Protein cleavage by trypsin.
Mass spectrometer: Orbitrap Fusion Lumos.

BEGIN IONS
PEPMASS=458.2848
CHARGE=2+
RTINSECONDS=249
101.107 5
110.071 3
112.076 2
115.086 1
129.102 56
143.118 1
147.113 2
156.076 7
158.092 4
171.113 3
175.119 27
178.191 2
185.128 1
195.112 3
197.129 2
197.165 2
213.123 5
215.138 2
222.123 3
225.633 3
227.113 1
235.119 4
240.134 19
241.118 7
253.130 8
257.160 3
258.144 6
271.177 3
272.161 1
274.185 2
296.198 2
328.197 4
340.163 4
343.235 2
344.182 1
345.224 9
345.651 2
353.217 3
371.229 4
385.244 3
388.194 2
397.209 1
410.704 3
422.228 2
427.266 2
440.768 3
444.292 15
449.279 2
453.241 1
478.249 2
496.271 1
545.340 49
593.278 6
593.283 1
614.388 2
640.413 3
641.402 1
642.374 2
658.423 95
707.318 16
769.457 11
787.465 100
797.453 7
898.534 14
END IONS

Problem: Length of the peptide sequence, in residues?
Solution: Its length is 8 residues.

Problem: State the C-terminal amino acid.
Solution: R = arginine.

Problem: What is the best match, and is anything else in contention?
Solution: KELTVAVR
Match confidence: 0.99

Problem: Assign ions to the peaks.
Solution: a1 = 101.107, internal-VA-CO = 143.118, y1-NH3 = 158.092, internal-VA = 171.113, y1 = 175.119, internal-LT-H2O = 197.129, internal-LT = 215.138, b2-H2O = 240.134, b2-NH3 = 241.118, y2-NH3 = 257.160, b2 = 258.144, internal-TVA = 272.161, y2 = 274.185, y3-NH3 = 328.197, a3 = 343.235, internal-ELT = 344.182, y3 = 345.224, b3-H2O = 353.217, b3 = 371.229, internal-LTVA = 385.244, y4-NH3 = 427.266, y4 = 444.292, precursor-H2O^2+ = 449.279, y5 = 545.340, a6 = 614.388, y6-H2O = 640.413, y6-NH3 = 641.402, b6 = 642.374, y6 = 658.423, y7-H2O = 769.457, y7 = 787.465